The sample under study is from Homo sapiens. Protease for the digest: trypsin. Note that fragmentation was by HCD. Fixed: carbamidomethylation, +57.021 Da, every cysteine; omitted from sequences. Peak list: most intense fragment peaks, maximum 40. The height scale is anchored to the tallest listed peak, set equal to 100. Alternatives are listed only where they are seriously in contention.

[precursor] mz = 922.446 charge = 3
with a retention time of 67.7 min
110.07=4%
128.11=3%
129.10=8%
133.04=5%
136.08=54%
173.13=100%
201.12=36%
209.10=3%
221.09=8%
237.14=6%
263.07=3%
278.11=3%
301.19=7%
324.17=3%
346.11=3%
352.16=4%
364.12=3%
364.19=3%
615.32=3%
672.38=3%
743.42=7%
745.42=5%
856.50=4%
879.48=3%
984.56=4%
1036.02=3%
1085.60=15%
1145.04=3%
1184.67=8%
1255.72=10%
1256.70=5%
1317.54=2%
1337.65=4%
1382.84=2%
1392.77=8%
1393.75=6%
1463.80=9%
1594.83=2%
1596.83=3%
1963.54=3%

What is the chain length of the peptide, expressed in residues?
Residue count: 26.

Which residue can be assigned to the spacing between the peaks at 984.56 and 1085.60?
A residue mass of 101.05, that of threonine (T), matches the observed gap of 101.04.

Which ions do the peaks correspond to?
301.19 y3
672.38 y6
743.42 y7
856.50 y8
984.56 y9
1085.60 y10
1184.67 y11
1255.72 y12
1392.77 y13
1463.80 y14
1594.83 y15
1036.02 y19++
201.12 b2
364.19 b3
129.10 y1-H2O
173.13 a2
209.10 int AH
221.09 int YG
278.11 int YGG
346.11 int SEM(ox)-H2O
364.12 int SEM(ox)
110.07 imm. H
133.04 imm. C(cam)
136.08 imm. Y

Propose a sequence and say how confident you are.
1. TVYGGGCSEM(ox)LMAHAVTQLANRTPGK (highly likely, 85%)
2. TVYGGGCSEMLM(ox)AHAVTQLANRTPGK (less likely, 15%)

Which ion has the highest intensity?
The peak at m/z 173.13 is a2: the first 2 residues (TV), charge 1+, minus CO.

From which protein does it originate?
T-complex protein 1 subunit beta (CCT2, P78371), residues 406 to 431.

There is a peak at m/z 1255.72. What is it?
m/z 1255.72, ion y12, the last 12 residues (AVTQLANRTPGK), charge 1+.